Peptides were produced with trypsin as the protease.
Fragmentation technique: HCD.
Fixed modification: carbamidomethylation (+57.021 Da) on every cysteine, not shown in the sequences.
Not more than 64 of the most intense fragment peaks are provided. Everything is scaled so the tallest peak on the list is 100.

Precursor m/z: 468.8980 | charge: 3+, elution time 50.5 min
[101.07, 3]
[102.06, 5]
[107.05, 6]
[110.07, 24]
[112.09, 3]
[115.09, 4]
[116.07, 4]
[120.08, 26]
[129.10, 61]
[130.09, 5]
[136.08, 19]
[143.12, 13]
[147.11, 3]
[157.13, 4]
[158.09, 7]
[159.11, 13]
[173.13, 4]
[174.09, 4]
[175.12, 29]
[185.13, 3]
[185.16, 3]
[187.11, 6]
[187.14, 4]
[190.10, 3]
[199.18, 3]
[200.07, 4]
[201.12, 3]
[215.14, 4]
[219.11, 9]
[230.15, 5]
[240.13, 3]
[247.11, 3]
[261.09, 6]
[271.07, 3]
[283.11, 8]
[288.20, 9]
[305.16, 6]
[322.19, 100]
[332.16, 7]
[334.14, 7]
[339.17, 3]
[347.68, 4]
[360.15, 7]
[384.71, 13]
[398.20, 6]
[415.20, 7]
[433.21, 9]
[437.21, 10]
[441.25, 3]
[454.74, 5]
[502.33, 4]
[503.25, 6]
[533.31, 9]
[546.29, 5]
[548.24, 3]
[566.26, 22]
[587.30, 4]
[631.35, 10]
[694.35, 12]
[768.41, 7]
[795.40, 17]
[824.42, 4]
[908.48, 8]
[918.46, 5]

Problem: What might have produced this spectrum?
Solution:
- M[Oxidation]YSVLTKEDFR - 99%

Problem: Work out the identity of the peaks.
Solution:
175.12,y1 +R
322.19,y2 +F
437.21,y3 +D
219.11,y3 2+
566.26,y4 +E
694.35,y5 +K
347.68,y5 2+
795.40,y6 +T
398.20,y6 2+
908.48,y7 +L
454.74,y7 2+
158.09,y1-NH3
305.16,y2-NH3
548.24,y4-H2O
339.17,y5-NH3 2+
247.11,b2-CH4SO
334.14,b3-CH4SO
433.21,b4-CH4SO
546.29,b5-CH4SO
283.11,a2
159.11,int(SV-CO)
187.11,int(SV)
187.14,int(LT-CO)
215.14,int(LT)
230.15,int(TK)
102.06,immonium E
112.09,immonium R-NH3
120.08,immonium F
136.08,immonium Y

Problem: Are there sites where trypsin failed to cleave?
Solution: 1, on the C-terminal side of K7.